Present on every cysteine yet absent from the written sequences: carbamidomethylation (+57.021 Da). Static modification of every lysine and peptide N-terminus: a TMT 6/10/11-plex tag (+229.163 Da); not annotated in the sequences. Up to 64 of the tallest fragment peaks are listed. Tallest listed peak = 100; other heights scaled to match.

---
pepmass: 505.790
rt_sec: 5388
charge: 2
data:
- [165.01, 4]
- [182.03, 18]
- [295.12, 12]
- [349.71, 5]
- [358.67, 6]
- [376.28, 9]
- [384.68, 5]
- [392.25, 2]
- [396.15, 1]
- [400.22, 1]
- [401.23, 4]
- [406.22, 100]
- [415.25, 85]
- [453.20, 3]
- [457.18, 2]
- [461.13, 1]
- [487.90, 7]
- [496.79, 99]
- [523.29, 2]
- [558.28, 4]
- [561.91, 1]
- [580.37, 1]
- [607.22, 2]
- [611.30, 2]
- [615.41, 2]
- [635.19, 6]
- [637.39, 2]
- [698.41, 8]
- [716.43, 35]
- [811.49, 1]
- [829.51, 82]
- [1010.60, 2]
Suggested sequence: GLGTGTLY
Assignment confidence: confident, 99%
Calculated monoisotopic mass: 1009.5647 Da
Explained intensity: 53%
Protein: Methylosome subunit pICln (CLNS1A, P54105)
Taxon: Homo sapiens
Neutral mass: 1009.565 Da
Order not fixed by the main ion series: G1-L2, G3-T4
Fragment ions:
496.79	parent-H2O^2
829.51	b7
716.43	b6
182.03	y1
295.12	y2
698.41	b6-H2O
165.01	y1-NH3
558.28	b4
453.20	y4
615.41	b5
396.15	y3
811.49	b7-H2O
400.22	b2

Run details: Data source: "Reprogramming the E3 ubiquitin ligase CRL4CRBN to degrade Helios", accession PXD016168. The sample derives from Homo sapiens. The sample: run type: fraction series; strain: Jurkat; material: cells; health: T-cell acute lymphoblastic leukemia cell line; time: 4 hours; tmt channels: vehicle (DMSO) x3, ALV1 1 µM, ALV2 1 µM; fraction: 3. Digested with trypsin. Data were collected with CID fragmentation on Orbitrap Fusion Lumos. Fragment tolerance: 0.5 m/z.